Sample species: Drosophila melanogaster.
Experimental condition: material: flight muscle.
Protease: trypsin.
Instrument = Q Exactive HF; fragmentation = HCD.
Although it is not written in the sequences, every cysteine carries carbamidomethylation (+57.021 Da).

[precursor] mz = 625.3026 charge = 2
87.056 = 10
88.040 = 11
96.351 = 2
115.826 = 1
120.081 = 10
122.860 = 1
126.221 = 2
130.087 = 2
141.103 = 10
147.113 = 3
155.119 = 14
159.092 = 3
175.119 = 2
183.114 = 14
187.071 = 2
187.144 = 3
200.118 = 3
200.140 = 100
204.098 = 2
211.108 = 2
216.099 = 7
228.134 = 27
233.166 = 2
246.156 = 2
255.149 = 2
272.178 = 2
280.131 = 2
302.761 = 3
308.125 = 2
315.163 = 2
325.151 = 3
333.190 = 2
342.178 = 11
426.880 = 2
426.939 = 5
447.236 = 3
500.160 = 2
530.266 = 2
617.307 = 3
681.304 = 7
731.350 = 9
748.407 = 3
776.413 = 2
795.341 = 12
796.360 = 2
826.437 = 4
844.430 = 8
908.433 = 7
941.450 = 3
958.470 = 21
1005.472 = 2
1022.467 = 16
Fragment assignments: 147.113 (y1+ +K), 333.190 (y2+ +W), 447.236 (y3+ +N), 681.304 (y5+ +SM[Oxidation]), 795.341 (y6+ +N), 908.433 (y7+ +L), 1022.467 (y8+ +N), 228.134 (b2+ +NI), 342.178 (b3+ +N), 130.087 (y1-NH3+), 617.307 (y5-CH4SO+), 731.350 (y6-CH4SO+), 844.430 (y7-CH4SO+), 958.470 (y8-CH4SO+), 211.108 (b2-NH3+), 325.151 (b3-NH3+), 87.056 (a1+), 200.140 (a2+), 159.092 (imm W)
First choice: NINLNSM[Oxidation]NWK, 99%
Modifications: oxidation on M7
Molecular formula: C53H84N16O17S
Calculated monoisotopic mass: 1248.5921 Da
Share of listed intensity explained: 67%
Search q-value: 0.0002
Protein: ATP synthase protein 8 (mt:ATPase8, P84345)
Location: 43-52
Precursor neutral mass: 1248.591 Da
Order not shown by the fragments: N1-I2, S6-M7